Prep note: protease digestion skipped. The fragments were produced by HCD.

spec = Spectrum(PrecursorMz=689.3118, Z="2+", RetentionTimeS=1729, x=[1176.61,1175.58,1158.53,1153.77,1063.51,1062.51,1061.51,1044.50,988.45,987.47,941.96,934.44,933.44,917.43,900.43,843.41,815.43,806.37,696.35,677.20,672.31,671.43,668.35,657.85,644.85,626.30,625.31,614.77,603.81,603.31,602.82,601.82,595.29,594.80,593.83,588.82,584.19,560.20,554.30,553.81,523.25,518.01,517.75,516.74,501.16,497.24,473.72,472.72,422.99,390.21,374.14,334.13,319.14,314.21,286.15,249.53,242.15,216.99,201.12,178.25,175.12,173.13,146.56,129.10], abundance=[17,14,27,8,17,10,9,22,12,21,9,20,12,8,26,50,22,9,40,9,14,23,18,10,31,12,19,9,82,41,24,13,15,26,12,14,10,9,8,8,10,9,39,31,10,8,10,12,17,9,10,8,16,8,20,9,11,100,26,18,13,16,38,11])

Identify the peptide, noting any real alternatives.
REPNQAFGSGNNS, probability 0.99

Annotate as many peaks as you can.
334.13 [y3]; 286.15 [b2]; 497.24 [b4]; 625.31 [b5]; 696.35 [b6]; 843.41 [b7]; 900.43 [b8]; 987.47 [b9]; 1044.50 [b10]; 1158.53 [b11]; 374.14 [y4-NH3]; 668.35 [a6]